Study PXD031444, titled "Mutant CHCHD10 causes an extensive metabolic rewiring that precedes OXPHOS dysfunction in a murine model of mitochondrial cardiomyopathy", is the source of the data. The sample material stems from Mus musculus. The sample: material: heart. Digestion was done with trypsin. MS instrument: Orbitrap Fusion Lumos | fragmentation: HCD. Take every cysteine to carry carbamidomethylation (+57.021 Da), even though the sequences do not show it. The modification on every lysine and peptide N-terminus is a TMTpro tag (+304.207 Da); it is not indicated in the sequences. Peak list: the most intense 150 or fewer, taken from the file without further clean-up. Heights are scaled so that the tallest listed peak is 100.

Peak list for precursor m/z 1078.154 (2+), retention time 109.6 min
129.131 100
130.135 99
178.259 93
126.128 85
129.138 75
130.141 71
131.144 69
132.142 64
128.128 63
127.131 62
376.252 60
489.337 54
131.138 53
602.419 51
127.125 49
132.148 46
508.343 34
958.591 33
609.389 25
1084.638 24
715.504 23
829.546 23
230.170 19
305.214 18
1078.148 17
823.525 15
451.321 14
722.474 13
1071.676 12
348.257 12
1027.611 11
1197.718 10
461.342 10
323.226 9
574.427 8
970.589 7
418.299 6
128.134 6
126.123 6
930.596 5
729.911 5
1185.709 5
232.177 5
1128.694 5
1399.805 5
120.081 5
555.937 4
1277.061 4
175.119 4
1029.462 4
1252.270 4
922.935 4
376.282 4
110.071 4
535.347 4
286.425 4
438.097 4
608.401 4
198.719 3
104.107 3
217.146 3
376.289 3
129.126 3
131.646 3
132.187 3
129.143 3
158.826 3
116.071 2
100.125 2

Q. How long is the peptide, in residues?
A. Residues: 15.

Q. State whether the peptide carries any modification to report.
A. None.

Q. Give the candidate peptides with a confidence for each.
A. ALLLNELGGFTLTGK
Reliability: almost certain, 99%
Next best: none in contention

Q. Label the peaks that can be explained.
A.
m/z 129.131: reporter
m/z 130.135: reporter
m/z 126.128: reporter
m/z 129.138: reporter
m/z 130.141: reporter
m/z 131.144: reporter
m/z 132.142: reporter
m/z 128.128: reporter
m/z 127.131: reporter
m/z 376.252: b1
m/z 489.337: b2
m/z 131.138: reporter
m/z 602.419: b3
m/z 127.125: reporter
m/z 132.148: reporter
m/z 508.343: y2
m/z 958.591: b6
m/z 609.389: y3
m/z 1084.638: y8
m/z 715.504: b4
m/z 829.546: b5
m/z 305.214: cleaved tag
m/z 1078.148: p^2+
m/z 823.525: y5
m/z 451.321: y1
m/z 722.474: y4
m/z 1071.676: b7
m/z 348.257: a1
m/z 1027.611: y7
m/z 1197.718: y9
m/z 461.342: a2
m/z 574.427: a3
m/z 970.589: y6
m/z 128.134: reporter
m/z 126.123: reporter
m/z 930.596: a6
m/z 1185.709: b9
m/z 1128.694: b8
m/z 120.081: immonium F
m/z 129.126: reporter
m/z 129.143: reporter

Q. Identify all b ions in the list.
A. b1, b2, b3, b4, b5, b6, b7, b8 and b9.

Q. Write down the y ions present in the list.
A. y1, y2, y3, y4, y5, y6, y7, y8 and y9.

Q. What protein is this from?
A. Sodium/calcium exchanger 1 (Slc8a1, P70414), residues 636 to 650.